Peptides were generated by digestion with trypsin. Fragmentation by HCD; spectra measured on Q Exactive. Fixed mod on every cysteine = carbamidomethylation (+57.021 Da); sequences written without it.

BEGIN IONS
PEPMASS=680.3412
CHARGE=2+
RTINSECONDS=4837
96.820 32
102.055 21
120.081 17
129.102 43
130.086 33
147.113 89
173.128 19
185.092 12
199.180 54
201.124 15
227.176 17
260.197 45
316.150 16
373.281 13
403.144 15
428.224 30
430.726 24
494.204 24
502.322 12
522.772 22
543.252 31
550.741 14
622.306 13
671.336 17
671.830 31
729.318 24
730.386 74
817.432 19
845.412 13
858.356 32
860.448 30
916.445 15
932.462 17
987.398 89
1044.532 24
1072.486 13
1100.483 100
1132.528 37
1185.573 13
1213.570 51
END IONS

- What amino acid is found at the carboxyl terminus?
  Lysine [K].

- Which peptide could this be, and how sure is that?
  RVGDDGEEELIK
Est. probability: 99%
Also possible: n/a

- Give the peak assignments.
  1100.483 b10, 147.113 y1, 987.398 b9, 199.180 internal LI-CO, 1213.570 b11, 260.197 y2, 129.102 y1-H2O, 130.086 y1-NH3, 858.356 b8, 671.830 precursor-NH3++, 543.252 b5, 428.224 b4, 494.204 b9++, 729.318 b7, 102.055 imm. E, 817.432 y7, 671.336 precursor-H2O++, 227.176 internal LI, 932.462 y8, 550.741 b10++, 1072.486 a10, 1185.573 y11-H2O, 373.281 y3, 502.322 y4

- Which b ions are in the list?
  b4, b5, b7, b8, b9, b10 and b11.

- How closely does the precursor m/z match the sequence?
  Calculated m/z 680.3412 implies an error of +0.1 ppm.

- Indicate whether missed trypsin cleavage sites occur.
  The chain stayed uncut after R1, which makes 1.